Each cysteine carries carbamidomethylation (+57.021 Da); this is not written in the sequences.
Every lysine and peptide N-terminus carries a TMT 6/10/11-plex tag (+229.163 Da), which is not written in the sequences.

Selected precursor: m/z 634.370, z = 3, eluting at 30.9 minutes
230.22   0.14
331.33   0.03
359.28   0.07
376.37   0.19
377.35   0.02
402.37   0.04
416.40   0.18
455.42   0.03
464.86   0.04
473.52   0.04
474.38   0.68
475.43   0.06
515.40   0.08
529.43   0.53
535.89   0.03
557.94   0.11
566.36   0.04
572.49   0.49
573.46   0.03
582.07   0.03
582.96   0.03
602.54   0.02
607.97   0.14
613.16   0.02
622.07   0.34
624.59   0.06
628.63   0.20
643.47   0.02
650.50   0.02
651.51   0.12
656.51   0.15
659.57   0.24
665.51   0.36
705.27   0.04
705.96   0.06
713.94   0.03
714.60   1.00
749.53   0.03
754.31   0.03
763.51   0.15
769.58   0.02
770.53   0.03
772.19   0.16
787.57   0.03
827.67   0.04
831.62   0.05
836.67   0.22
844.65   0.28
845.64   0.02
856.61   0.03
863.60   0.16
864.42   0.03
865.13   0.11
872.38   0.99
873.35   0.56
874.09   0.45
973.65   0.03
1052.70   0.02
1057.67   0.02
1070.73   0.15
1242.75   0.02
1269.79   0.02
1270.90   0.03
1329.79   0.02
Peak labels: 714.60 [y9 2+], 474.38 [b2], 529.43 [b5 2+], 572.49 [y3], 665.51 [b8 2+], 622.07 [b7 2+], 844.65 [y6], 659.57 [y4], 628.63 [prec-H2O 3+], 376.37 [y1], 416.40 [b3 2+], 772.19 [y10 2+], 1070.73 [y8], 656.51 [b8-H2O 2+], 557.94 [b6 2+], 359.28 [b1], 831.62 [b3], 464.86 [b4 2+], 573.46 [y3 iso1], 787.57 [y5], 713.94 [b9 2+], 535.89 [y8 2+], 973.65 [y7], 331.33 [a1], 770.53 [y5-NH3], 1242.75 [b7], 769.58 [y5-H2O], 1057.67 [b5], 377.35 [y1 iso1], 1329.79 [b8], 1052.70 [y8-H2O], 845.64 [y6 iso1]
Proposed sequence: EDKPEGQSPVK
Confidence in the match: firm
Competing matches: none in contention
Calculated monoisotopic mass: 1900.0874 Da | Explained intensity: 59% | Bond coverage: 10 of 10 | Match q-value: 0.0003 | Source protein: (E3-independent) E2 ubiquitin-conjugating enzyme (UBE2O, Q9C0C9) | Protein's organism: Homo sapiens | Precursor neutral mass: 1900.088 Da | Order not shown by the fragments: none

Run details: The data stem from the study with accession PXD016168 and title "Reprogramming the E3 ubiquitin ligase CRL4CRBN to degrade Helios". The sample originates from Homo sapiens. The proteins had been digested by trypsin. Run on Orbitrap Fusion Lumos, fragmented with CID. Fragment masses are of low resolution, good to about 0.5 m/z.